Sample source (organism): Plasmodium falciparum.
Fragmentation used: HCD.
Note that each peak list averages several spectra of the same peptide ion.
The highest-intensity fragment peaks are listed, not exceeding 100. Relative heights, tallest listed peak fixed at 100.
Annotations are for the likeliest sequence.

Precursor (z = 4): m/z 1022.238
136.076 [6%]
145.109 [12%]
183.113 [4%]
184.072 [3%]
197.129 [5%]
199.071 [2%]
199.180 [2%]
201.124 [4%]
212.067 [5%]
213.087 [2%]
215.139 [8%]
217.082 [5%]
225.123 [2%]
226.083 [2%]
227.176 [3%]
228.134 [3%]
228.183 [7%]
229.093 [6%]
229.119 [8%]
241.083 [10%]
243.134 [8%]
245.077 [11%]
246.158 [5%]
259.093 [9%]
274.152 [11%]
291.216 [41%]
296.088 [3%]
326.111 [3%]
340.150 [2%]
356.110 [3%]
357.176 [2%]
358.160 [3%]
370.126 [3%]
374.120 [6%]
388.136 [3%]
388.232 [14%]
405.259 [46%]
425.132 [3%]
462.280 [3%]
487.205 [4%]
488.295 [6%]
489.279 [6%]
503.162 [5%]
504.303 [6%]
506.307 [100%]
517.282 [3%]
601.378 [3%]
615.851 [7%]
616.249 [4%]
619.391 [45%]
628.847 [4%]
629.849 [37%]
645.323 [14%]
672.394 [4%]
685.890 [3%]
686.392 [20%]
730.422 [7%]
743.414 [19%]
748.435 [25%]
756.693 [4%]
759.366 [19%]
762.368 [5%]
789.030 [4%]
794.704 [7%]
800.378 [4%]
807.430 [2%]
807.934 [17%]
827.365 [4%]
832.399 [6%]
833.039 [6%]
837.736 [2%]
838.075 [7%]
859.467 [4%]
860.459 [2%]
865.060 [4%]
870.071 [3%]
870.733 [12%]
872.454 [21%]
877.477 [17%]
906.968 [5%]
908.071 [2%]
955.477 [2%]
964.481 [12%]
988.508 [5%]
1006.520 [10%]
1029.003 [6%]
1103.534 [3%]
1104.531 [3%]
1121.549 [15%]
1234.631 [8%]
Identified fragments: 145.11 intact tag | 197.13 internal-IT-H2O | 199.18 internal-IL-CO | 201.12 internal-LD-CO | 215.14 internal-IT | 217.08 internal-DE-CO | 225.12 internal-IE-H2O | 227.18 internal-IL | 228.13 internal-NI | 229.09 internal-NN | 229.12 internal-LD | 241.08 internal-EE-H2O | 243.13 internal-IE | 245.08 internal-DE | 246.16 a1 | 259.09 internal-EE | 274.15 b1 | 291.22 y1 | 340.15 internal-LDE-H2O | 356.11 internal-DEE-H2O | 357.18 internal-ENI | 358.16 internal-LDE | 370.13 internal-EEE-H2O | 374.12 internal-DEE | 388.14 internal-EEE | 388.23 y2-NH3 | 405.26 y2 | 487.21 internal-LDEE | 488.30 y3-H2O | 489.28 y3-NH3 | 503.16 internal-DEEE | 506.31 y3 | 601.38 y4-H2O | 619.39 y4 | 629.85 b8²⁺ | 645.32 b4 | 686.39 b9²⁺ | 730.42 y5-H2O | 743.41 b10²⁺ | 748.44 y5 | 759.37 b5 | 807.93 b11²⁺ | 859.47 y6-H2O | 860.46 y6-H2O iso1 | 872.45 b6 | 877.48 y6 | 906.97 b13-H3PO4²⁺ | 964.48 b14-H3PO4²⁺ | 988.51 y7-H2O | 1006.52 y7 | 1029.00 b15-H3PO4²⁺ | 1103.53 y8-H2O | 1104.53 y8-H2O iso1 | 1121.55 y8 | 1234.63 y9
Top hit: (itraq4)-EIEENINK(itraq4)LNEES(ph)DENNNLEILDEEEITNK(itraq4), 0.99
Calculated monoisotopic mass: 4084.9215 Da
Matched intensity: 82%